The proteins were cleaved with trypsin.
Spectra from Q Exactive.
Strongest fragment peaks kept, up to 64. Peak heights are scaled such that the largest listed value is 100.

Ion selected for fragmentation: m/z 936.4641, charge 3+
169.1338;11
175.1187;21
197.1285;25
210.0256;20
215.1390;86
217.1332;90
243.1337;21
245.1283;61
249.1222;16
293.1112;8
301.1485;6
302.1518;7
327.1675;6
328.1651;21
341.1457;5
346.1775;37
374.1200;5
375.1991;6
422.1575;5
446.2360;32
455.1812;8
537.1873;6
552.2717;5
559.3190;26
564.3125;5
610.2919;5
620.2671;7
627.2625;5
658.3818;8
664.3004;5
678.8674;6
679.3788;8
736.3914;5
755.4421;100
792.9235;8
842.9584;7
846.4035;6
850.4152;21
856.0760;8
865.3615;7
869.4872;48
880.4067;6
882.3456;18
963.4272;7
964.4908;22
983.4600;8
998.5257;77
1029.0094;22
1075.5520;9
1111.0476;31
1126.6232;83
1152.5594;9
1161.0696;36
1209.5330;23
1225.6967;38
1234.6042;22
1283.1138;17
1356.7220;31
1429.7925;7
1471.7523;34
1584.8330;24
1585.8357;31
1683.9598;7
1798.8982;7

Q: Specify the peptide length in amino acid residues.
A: The peptide has 24 residues.

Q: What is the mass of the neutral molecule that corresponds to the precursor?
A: It comes to 2806.370 Da, via (m/z − 1.00728) × 3.

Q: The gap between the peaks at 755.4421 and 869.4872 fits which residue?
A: Between the peaks lies a gap of 114.0451, matching asparagine (N), for which the residue mass is 114.0429.

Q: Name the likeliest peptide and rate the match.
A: EIPFTYEEDVLDMVKENPVIAEAR [99%]

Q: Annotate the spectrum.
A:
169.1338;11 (internal PV-CO)
175.1187;21 (y1)
197.1285;25 (internal PV)
210.0256;20 (?)
215.1390;86 (a2)
217.1332;90 (internal PF-CO)
243.1337;21 (b2)
245.1283;61 (internal PF)
249.1222;16 (internal FT)
293.1112;8 (internal YE)
301.1485;6 (?)
302.1518;7 (?)
327.1675;6 (?)
328.1651;21 (internal PFT-H2O)
341.1457;5 (internal ENP)
346.1775;37 (internal PFT)
374.1200;5 (internal EED)
375.1991;6 (y3)
422.1575;5 (internal YEE)
446.2360;32 (y4)
455.1812;8 (?)
537.1873;6 (?)
552.2717;5 (?)
559.3190;26 (y5)
564.3125;5 (?)
610.2919;5 (?)
620.2671;7 (?)
627.2625;5 (?)
658.3818;8 (y6)
664.3004;5 (?)
678.8674;6 (y12++)
679.3788;8 (?)
736.3914;5 (y13++)
755.4421;100 (y7)
792.9235;8 (y14++)
842.9584;7 (?)
846.4035;6 (?)
850.4152;21 (?)
856.0760;8 (?)
865.3615;7 (?)
869.4872;48 (y8)
880.4067;6 (b7)
882.3456;18 (?)
963.4272;7 (?)
964.4908;22 (y17++)
983.4600;8 (?)
998.5257;77 (y9)
1029.0094;22 (y18++)
1075.5520;9 (?)
1111.0476;31 (?)
1126.6232;83 (y10)
1152.5594;9 (y20-NH3++)
1161.0696;36 (y20++)
1209.5330;23 (?)
1225.6967;38 (y11)
1234.6042;22 (y21++)
1283.1138;17 (y22++)
1356.7220;31 (y12)
1429.7925;7 (?)
1471.7523;34 (y13)
1584.8330;24 (y14)
1585.8357;31 (y14 M+1)
1683.9598;7 (?)
1798.8982;7 (?)

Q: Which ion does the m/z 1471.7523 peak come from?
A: mz=1471.7523; ion=y13; description=the last 13 residues (DMVKENPVIAEAR), charge 1+